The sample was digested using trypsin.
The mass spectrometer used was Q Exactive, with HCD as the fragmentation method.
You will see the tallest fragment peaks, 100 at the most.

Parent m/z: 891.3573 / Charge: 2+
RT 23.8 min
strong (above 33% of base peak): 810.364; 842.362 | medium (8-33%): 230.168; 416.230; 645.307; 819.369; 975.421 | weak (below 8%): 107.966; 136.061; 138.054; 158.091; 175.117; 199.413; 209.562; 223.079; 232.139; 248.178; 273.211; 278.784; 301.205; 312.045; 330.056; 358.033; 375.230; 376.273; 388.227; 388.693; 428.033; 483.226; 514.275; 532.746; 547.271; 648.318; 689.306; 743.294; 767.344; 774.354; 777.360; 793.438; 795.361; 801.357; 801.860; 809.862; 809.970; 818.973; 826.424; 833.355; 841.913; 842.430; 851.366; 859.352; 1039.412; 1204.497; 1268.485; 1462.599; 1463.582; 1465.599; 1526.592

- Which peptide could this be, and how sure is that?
  (+229.16)-ADMTEM(+15.99)DMGS(+79.97)GVGR
How sure: 99%

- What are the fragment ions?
  175.117: y(1)
232.139: y(2)
388.227: y(4)
301.205: b(1)
416.230: b(2)
547.271: b(3)
648.318: b(4)
777.360: b(5)
1039.412: b(7)
158.091: y(1)-NH3
514.275: y(6)-H3PO4
645.307: y(7)-H3PO4
1268.485: y(12)-H3PO4
975.421: b(7)-CH4SO
273.211: a(1)
842.362: precursor-H3PO4²⁺
859.352: precursor-CH4SO²⁺
230.168: intact tag

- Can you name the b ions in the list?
  b1, b2, b3, b4, b5 and b7.

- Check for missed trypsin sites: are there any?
  No site was missed.

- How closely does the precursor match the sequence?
  Calc. m/z 891.3590, error -1.9 ppm.

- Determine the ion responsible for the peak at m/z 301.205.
  The peak at m/z 301.205 is the ion b(1), which here means the first residue (A), charge 1+.